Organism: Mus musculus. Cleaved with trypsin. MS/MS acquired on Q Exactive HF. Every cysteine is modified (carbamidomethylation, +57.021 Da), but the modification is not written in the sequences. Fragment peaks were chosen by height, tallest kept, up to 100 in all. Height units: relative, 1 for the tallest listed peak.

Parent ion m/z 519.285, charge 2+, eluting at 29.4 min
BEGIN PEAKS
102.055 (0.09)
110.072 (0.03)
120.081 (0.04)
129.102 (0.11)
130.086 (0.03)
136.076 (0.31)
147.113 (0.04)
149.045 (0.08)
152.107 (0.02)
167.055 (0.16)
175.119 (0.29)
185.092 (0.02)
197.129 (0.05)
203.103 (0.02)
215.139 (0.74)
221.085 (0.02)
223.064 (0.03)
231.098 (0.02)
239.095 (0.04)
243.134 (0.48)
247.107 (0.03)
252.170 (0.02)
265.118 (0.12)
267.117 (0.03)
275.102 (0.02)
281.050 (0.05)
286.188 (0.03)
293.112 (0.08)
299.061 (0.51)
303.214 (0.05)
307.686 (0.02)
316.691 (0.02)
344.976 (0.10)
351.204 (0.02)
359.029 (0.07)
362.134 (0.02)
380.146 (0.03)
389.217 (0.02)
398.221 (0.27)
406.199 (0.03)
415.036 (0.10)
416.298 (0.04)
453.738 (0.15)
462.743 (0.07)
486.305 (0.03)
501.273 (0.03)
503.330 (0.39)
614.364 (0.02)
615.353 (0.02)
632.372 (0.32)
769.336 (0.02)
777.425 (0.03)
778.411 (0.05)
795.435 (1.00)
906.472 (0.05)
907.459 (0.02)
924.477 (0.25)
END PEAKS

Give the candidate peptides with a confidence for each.
IEYESRIK, 85% / IEYESIRK, 10%

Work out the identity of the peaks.
  147.113 y1
  416.298 y3
  503.330 y4
  252.170 y4²⁺
  632.372 y5
  316.691 y5²⁺
  795.435 y6
  398.221 y6²⁺
  924.477 y7
  462.743 y7²⁺
  243.134 b2
  406.199 b3
  129.102 y1-H2O
  130.086 y1-NH3
  486.305 y4-NH3
  614.364 y5-H2O
  307.686 y5-H2O²⁺
  777.425 y6-H2O
  778.411 y6-NH3
  389.217 y6-H2O²⁺
  906.472 y7-H2O
  907.459 y7-NH3
  453.738 y7-H2O²⁺
  215.139 a2
  265.118 internal EY-CO
  275.102 internal EY-H2O
  293.112 internal EY
  362.134 internal YES-H2O
  380.146 internal YES
  102.055 imm E
  136.076 imm Y

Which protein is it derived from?
Rho GTPase-activating protein 24 (Arhgap24, Q8C4V1), residues 659 to 666.

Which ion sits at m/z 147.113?
The ion y1 accounts for m/z 147.113: the last residue (K), charge 1+.

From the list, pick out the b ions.
b2 and b3.

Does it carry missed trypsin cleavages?
1 (after R6).